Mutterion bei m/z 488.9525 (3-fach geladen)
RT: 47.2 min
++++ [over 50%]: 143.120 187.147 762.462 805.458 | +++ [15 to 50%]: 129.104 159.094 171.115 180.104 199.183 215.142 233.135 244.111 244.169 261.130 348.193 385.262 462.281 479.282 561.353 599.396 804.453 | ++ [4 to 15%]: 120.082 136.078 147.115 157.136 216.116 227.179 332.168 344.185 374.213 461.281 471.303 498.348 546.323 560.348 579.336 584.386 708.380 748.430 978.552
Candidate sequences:
1) ILM[+15.9949]LAAN[+0.9840]HILNPK 0.75
Fragment annotation: 199.183 [a2]; 244.169 [y2]; 129.104 [y1-H2O]; 227.179 [b2]; 546.323 [y10²⁺]; 147.115 [y1]; 584.386 [y5]; 978.552 [y9]; 374.213 [b3]; 471.303 [y4]

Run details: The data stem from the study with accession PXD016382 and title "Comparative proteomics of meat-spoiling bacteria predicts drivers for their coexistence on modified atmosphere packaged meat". Digestion of the proteins employed trypsin. Instrument = Q Exactive HF-X; fragmentation = HCD.